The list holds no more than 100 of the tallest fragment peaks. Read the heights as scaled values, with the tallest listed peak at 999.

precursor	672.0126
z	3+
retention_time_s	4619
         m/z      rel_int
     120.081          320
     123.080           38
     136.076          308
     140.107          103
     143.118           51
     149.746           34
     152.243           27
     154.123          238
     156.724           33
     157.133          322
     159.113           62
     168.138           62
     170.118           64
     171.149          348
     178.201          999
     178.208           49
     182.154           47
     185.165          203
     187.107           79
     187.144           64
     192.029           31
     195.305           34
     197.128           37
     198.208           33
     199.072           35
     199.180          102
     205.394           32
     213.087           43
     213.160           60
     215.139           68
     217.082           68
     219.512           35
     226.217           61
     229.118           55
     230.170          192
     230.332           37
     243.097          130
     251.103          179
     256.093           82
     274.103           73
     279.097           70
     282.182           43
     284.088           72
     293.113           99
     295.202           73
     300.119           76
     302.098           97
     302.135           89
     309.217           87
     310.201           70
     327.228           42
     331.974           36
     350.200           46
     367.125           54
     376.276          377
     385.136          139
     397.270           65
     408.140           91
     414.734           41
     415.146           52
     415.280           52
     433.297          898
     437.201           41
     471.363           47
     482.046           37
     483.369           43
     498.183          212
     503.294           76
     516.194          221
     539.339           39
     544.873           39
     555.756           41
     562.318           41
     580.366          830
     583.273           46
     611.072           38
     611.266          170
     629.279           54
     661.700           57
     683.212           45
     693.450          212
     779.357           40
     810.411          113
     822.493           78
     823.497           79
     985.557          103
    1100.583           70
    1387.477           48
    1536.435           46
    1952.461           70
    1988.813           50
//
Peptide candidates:
#1 [Acetyl]-AEGDTLVSVDYEIFGK[TMT6plex], almost certain, 99%
Monoisotopic mass: 2013.0145 Da
Error: +0.7 ppm
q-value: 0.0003
Protein match: Acylphosphatase-1 (Acyp1, P56376)
Taxon: Mus musculus
Precursor neutral mass: 2013.016 Da
Residues the ladder does not order: A1-E2, V7-V9
Peaks accounted for:
m/z 120.081: immonium F
m/z 136.076: immonium Y
m/z 230.170: intact tag
m/z 243.097: b2
m/z 256.093: internal GDT-H2O
m/z 274.103: internal GDT
m/z 284.088: internal EGD-H2O
m/z 300.119: b3
m/z 302.098: internal EGD
m/z 302.135: internal SVD
m/z 376.276: y1
m/z 408.140: internal DYE
m/z 415.146: b4
m/z 433.297: y2
m/z 498.183: b5-H2O
m/z 516.194: b5
m/z 580.366: y3
m/z 611.266: b6-H2O
m/z 629.279: b6
m/z 693.450: y4
m/z 822.493: y5
m/z 823.497: y5 M+1
m/z 985.557: y6
m/z 1100.583: y7

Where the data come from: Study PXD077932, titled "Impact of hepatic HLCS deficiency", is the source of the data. Taxonomy: Mus musculus. Conditions of this sample: run type: fraction series; material: liver; genotype: Hlcs floxed; time: 24 h fasted; tmt mix: eGFP-injected control and iCre-injected Hlcs liver knockout; fraction: 17. The digestion used trypsin. Instrument: Orbitrap Fusion Lumos; fragmentation: HCD.